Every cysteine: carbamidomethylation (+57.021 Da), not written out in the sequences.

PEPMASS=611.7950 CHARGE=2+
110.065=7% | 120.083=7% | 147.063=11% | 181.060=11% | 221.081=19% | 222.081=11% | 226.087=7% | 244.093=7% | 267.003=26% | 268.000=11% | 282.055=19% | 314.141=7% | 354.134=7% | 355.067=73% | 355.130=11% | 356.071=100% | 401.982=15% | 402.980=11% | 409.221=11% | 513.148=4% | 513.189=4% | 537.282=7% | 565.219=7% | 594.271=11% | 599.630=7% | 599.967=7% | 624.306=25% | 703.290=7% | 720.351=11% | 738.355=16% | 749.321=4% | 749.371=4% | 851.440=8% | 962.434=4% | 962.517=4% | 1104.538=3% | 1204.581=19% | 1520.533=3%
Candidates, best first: {"QDQLNSQFSR": "confident"}
Mods: none; Precursor mass error: +1.3 ppm; Intensity explained: 21%; Backbone bonds with an ion: 6 of 9; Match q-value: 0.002; Taxon: Cicer arietinum; Precursor neutral mass: 1221.575 Da; Stretches of unproven order: Q1-D2, F8-R10
Ion assignments:
110.065=7% [?] | 120.083=7% [Imm-F] | 147.063=11% [?] | 181.060=11% [?] | 221.081=19% [?] | 222.081=11% [?] | 226.087=7% [b2-H2O+] | 244.093=7% [b2+] | 267.003=26% [?] | 268.000=11% [?] | 282.055=19% [?] | 314.141=7% [?] | 354.134=7% [?] | 355.067=73% [?] | 355.130=11% [b3-NH3+] | 356.071=100% [?] | 401.982=15% [?] | 402.980=11% [?] | 409.221=11% [y3+] | 513.148=4% [?] | 513.189=4% [?] | 537.282=7% [y4+] | 565.219=7% [?] | 594.271=11% [?] | 599.630=7% [?] | 599.967=7% [?] | 624.306=25% [y5+] | 703.290=7% [?] | 720.351=11% [y6-H2O+] | 738.355=16% [y6+] | 749.321=4% [?] | 749.371=4% [?] | 851.440=8% [y7+] | 962.434=4% [?] | 962.517=4% [?] | 1104.538=3% [?] | 1204.581=19% [?] | 1520.533=3% [?]

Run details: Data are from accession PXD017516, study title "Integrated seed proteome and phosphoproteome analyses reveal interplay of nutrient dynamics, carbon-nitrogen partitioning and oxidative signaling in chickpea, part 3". Species: Cicer arietinum. Sample details: material: seed; extract: TiO2 phosphopeptide enrichment. Enzyme: trypsin. Recorded on TripleTOF 6600.